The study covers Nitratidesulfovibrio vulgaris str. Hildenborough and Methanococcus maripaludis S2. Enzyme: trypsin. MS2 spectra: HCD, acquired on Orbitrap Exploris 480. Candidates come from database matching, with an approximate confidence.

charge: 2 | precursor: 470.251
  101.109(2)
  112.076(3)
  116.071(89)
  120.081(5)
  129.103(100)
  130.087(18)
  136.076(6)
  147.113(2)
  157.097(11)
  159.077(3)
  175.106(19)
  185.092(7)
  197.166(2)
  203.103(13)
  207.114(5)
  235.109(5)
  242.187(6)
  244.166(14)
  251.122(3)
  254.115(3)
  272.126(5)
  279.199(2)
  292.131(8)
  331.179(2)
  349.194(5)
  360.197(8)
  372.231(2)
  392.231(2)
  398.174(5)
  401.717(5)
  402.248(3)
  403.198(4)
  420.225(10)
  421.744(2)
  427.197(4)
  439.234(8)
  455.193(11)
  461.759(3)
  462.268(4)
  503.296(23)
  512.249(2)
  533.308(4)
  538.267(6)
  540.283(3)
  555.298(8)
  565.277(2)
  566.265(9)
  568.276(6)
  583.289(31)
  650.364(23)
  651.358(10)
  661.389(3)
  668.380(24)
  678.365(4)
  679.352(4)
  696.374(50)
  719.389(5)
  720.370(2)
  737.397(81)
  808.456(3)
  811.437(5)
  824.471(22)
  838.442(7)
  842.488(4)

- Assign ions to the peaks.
  y(3): 402.248
y(4): 503.296
y(5): 650.364
y(6): 737.397
y(7): 838.442
b(2): 203.103
y(6)-H2O: 719.389
y(6)-NH3: 720.370
y(6)-H2O(2+): 360.197
b(2)-H2O: 185.092
b(3)-H2O: 272.126
a(2): 175.106
Imm-F: 120.081

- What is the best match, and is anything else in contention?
  TTSFTQVR (0.99)
Likely co-fragmented peptide: KGYAYIKP (2+, m/z 470.27): y(1) 116.071, y(2) 244.166, b(4) 420.225, b(5) 583.289, b(6) 696.374, y(7) 811.437, b(7) 824.471